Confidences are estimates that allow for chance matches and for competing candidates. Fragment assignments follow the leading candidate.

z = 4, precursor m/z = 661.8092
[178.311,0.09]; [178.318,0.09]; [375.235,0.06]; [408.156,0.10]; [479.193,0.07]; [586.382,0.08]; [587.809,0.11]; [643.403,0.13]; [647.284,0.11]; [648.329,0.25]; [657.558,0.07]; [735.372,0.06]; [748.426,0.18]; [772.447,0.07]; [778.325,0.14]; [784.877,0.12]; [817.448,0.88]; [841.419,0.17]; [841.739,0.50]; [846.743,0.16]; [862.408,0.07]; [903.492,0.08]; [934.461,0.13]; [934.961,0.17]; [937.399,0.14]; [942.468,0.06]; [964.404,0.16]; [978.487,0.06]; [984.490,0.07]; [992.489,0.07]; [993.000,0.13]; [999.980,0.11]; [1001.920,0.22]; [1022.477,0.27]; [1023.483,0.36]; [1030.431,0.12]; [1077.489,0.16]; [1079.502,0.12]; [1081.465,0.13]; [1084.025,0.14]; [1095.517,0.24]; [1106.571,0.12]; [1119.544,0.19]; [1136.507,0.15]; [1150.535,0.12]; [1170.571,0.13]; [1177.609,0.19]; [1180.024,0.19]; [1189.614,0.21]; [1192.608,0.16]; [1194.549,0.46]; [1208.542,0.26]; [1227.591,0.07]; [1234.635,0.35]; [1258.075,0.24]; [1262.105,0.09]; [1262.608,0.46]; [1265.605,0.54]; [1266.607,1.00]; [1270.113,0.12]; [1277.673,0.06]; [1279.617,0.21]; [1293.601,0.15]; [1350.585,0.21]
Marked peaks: [(648.329, "z12^2"), (1258.075, "c23^2"), (1001.920, "c18^2"), (1350.585, "c12"), (1180.024, "c22^2"), (1136.507, "c21^2"), (937.399, "c17^2"), (643.403, "z6"), (1030.431, "c19^2"), (587.809, "y11^2"), (586.382, "z5"), (903.492, "y8"), (772.447, "z7"), (657.558, "precursor-NH3^4"), (375.235, "z3+H"), (735.372, "y14^2")]
Candidates, best first:
  C[Carbamidomethyl]NTAAPM[Oxidation]WLNGTHPSSDEGIVSRK (confidence 0.90)
Molecular formula: C110H174N34O38S2
Calculated mass: 2643.2170 Da
Bond coverage: 10 of 23
Taxon: Homo sapiens
Observed mass: 2643.208 Da
Residues the ladder does not order: C1-N10, G11-T12, P14-S16, I20-V21

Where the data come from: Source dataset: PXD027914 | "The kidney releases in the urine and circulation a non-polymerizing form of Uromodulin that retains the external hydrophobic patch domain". Sample source (organism): Homo sapiens. Conditions of this sample: method: Orbitrap Fusion Lumos, trypsin digest, EThcD. Digestion: trypsin. Fragmented by EThcD.